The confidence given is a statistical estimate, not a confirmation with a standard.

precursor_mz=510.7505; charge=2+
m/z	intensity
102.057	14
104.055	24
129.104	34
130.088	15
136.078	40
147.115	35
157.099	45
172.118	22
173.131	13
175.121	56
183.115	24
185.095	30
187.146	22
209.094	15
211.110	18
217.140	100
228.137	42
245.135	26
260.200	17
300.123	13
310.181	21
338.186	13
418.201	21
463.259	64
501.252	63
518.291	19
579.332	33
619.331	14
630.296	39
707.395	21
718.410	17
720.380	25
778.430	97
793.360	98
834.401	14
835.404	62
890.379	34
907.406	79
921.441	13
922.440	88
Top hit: INYEYYR
Certainty: 99%
Mods: none; Mass error: +14.9 ppm; Matched intensity: 34%; Precursor neutral mass: 1019.486 Da
Assignments: imm(E) 102.057; imm(Y) 136.078; y_1 175.121; b_2-NH3 211.110; b_2 228.137; y_2 338.186; y_3 501.252; y_4 630.296; y_5 793.360; y_6-NH3 890.379; y_6 907.406

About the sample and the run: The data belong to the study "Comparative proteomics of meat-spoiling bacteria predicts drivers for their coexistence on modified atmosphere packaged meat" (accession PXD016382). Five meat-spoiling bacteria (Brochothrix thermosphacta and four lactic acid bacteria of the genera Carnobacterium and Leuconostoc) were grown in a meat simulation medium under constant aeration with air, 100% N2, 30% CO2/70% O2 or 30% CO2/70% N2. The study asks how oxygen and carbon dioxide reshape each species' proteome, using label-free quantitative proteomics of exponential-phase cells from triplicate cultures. Conditions of this sample: material: bacterial cells; medium: meat simulation medium; time: exponential growth phase. Cleavage enzyme: trypsin. Acquisition details: instrument Q Exactive HF-X, fragmentation HCD.